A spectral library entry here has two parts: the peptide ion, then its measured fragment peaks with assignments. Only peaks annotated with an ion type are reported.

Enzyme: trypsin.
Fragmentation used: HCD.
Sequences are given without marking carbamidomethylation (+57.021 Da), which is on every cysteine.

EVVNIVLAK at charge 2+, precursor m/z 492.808
[102.055, 112] <a1>
[129.102, 579] <y1-H2O>
[130.087, 204] <y1-NH3>
[147.113, 393] <y1>
[200.140, 319] <y2-H2O>
[201.124, 999] <a2>
[211.108, 164] <b2-H2O>
[218.150, 403] <y2>
[229.119, 257] <b2>
[310.176, 126] <b3-H2O>
[327.203, 455] <int VNI>
[331.234, 466] <y3>
[424.219, 90] <b4-H2O>
[426.272, 140] <int VVNI>
[430.303, 452] <y4>
[440.287, 123] <int NIVL>
[537.302, 105] <b5-H2O>
[543.387, 223] <y5>
[640.404, 81] <y6-NH3>
[657.429, 456] <y6>
[756.497, 350] <y7>
[767.468, 67] <b7>
Confidence: 99%

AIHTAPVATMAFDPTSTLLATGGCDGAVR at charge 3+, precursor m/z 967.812
[110.072, 78] <imm(H)>
[120.081, 206] <imm(F)>
[157.133, 54] <a2>
[171.113, 84] <int VA>
[175.119, 306] <y1>
[185.128, 65] <b2>
[199.108, 66] <int PT>
[268.166, 53] <int APV>
[274.187, 145] <y2>
[314.135, 58] <int DPT>
[402.245, 364] <y4>
[423.235, 81] <b4>
[476.262, 203] <b5-H2O>
[488.258, 160] <b10-H2O²⁺>
[494.271, 284] <b5>
[690.392, 59] <b7>
[734.325, 326] <y7>
[761.429, 85] <b8>
[788.388, 47] <y16²⁺>
[791.344, 913] <y8>
[844.467, 156] <b9-H2O>
[862.477, 193] <b9>
[892.393, 758] <y9>
[945.425, 60] <y10-H2O>
[963.431, 999] <y10>
[993.517, 55] <b10>
[1058.499, 57] <y11-H2O>
[1064.553, 218] <b11>
[1076.513, 701] <y11>
[1189.603, 147] <y12>
[1190.600, 204] <y12 isotope>
[1211.626, 158] <b12>
[1290.644, 138] <y13>
[1326.645, 522] <b13>
[1575.770, 65] <y16>
Confidence: 99%